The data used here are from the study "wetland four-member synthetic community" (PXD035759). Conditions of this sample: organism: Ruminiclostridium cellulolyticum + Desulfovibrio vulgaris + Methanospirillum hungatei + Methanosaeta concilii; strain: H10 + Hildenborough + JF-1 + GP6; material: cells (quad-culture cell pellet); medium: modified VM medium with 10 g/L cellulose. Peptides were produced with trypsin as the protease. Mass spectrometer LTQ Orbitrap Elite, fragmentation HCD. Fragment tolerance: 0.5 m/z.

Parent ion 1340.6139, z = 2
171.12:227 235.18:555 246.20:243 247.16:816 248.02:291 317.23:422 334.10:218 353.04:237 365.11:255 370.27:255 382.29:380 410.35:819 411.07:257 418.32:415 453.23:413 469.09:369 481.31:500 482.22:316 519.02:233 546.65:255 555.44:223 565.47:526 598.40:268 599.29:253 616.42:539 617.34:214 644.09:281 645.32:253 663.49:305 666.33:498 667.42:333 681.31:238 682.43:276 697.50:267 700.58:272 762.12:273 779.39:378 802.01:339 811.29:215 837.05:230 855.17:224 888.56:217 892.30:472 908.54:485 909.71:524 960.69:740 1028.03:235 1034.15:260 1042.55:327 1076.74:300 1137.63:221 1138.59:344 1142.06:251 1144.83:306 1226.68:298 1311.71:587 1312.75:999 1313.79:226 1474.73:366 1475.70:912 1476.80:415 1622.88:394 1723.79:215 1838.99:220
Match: VFYAYAENTFYSSNDGGQTFTAVK (prob. 99%)
Mods: none | Elemental formula: C123H170N28O40 | Species: Ruminiclostridium cellulolyticum | Order not shown by the fragments: V1-F2, Y5-T9, N14-D15, G16-Q18, V23-K24
Labelled peaks:
- y2 +VK, 246.20
- y3 +A, 317.23
- y4 +T, 418.32
- y5 +F, 565.47
- y6 +T, 666.33
- y9 +GGQ, 908.54
- y11 +ND, 1137.63
- y13 +SS, 1311.71
- y14 +Y, 1474.73
- y15^2+ +F, 811.29
- b2 +VF, 247.16
- b3 +Y, 410.35
- b4 +A, 481.31
- b6-18, 697.50
- b9-17, 1042.55
- a3, 382.29